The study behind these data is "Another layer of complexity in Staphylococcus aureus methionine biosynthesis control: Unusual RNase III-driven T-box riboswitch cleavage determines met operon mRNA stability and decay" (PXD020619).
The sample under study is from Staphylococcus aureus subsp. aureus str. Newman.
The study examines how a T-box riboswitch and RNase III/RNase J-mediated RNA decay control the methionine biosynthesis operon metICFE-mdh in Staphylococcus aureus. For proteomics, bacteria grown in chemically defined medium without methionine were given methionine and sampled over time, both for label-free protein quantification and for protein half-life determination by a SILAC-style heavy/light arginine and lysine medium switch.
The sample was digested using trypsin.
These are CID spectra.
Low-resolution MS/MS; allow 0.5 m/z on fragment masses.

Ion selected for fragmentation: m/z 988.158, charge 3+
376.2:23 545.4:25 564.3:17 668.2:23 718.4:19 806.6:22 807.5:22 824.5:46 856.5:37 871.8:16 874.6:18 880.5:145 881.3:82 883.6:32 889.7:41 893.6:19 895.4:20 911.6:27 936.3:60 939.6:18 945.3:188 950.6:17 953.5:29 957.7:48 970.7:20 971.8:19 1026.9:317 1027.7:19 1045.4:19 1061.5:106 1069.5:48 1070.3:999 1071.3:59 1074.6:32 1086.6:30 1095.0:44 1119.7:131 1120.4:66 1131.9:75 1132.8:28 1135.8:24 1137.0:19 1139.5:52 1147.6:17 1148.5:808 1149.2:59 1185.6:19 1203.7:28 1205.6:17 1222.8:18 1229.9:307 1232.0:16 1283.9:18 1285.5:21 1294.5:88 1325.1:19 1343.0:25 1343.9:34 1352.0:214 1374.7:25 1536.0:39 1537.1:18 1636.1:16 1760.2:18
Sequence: FLDEYGVSYEPIDIVQHTPTINEFK[+8.0142]
Certainty: confident
PTMs: a heavy SILAC label on K25
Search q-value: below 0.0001
Protein: Uncharacterized protein (NWMN_0775, A0A0H3KF92)
Protein positions: 19-43
Species: Staphylococcus aureus
Ions assigned: 376.2 = b3; 545.4 = y4; 824.5 = b7; 856.5 = y7; 880.5 = y15^2; 883.6 = a8; 911.6 = b8; 936.3 = y16-18^2; 945.3 = y16^2; 957.7 = y8; 1026.9 = y17^2; 1061.5 = y18-18^2 or y18-17^2; 1070.3 = y18^2; 1074.6 = b9; 1119.7 = y19^2; 1148.5 = y20^2; 1203.7 = b10; 1229.9 = y21^2; 1294.5 = y22^2; 1343.0 = y23-18^2; 1352.0 = y23^2